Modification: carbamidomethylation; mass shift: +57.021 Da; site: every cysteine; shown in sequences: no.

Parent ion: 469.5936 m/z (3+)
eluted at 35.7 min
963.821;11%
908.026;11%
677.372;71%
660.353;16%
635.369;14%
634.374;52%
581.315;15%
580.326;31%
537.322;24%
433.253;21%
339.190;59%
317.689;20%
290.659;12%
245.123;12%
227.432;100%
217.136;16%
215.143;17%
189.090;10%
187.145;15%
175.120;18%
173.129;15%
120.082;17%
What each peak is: {"175.120": "y1 +R", "433.253": "y3 +SK(carb)", "580.326": "y4 +F", "290.659": "y4++", "677.372": "y5 +P", "339.190": "y5++", "215.143": "b2 +IT", "660.353": "y5-NH3", "187.145": "a2", "120.082": "immonium F"}
Putative peptide: ITVTSEVPFSK(carb)R - low, 40%
Observed mass: 1405.759 Da

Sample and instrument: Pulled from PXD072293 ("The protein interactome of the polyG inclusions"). Organism: Homo sapiens. Recorded for this sample: strain: HEK293T; material: cells; genotype: nuclear polyG-EGFP overexpression; treatment: transfection with polyG-EGFP plasmid; time: 48 hours post transfection; extract: purified sarcosyl-insoluble inclusion fraction. Proteolytic enzyme: trypsin. Recorded with HCD fragmentation (instrument: timsTOF Pro).